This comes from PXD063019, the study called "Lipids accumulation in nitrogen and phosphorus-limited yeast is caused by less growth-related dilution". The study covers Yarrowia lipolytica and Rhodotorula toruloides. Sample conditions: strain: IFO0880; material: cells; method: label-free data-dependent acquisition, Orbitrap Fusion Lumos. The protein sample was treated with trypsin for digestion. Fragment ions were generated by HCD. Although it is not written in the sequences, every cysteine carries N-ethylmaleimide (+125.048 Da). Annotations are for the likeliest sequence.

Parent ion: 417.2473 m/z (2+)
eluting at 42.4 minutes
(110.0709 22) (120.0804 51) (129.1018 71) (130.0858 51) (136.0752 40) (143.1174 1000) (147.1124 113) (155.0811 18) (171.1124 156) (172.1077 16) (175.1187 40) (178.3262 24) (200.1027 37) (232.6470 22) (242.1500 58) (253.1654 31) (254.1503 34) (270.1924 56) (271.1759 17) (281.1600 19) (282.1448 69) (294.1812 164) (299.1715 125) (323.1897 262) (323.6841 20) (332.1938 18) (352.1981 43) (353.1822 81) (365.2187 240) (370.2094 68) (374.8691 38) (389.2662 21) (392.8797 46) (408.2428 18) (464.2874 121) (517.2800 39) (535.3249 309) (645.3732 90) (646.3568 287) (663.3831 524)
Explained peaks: y1 at 147.1124, y2 at 294.1812, y3 at 365.2187, y4 at 464.2874, y4 2+ at 232.6470, y5 at 535.3249, y6 at 663.3831, y6 2+ at 332.1938, b2 at 171.1124, b3 at 299.1715, b4 at 370.2094, y1-H2O at 129.1018, y1-NH3 at 130.0858, y6-NH3 at 646.3568, y6-NH3 2+ at 323.6841, b3-H2O at 281.1600, b3-NH3 at 282.1448, b4-H2O at 352.1981, b4-NH3 at 353.1822, a2 at 143.1174, a3 at 271.1759, p-H2O 2+ at 408.2428, int. QA-CO at 172.1077, int. QA at 200.1027, int. IQ at 242.1500, imm. F at 120.0804
Sequence: GIQAVAFK
Estimated confidence: 0.99
Also possible: none close
Monoisotopic mass: 832.4807 Da | Error: -0.8 ppm | Share of listed intensity explained: 83% | Bond coverage: 6 of 7 | Neutral mass: 832.480 Da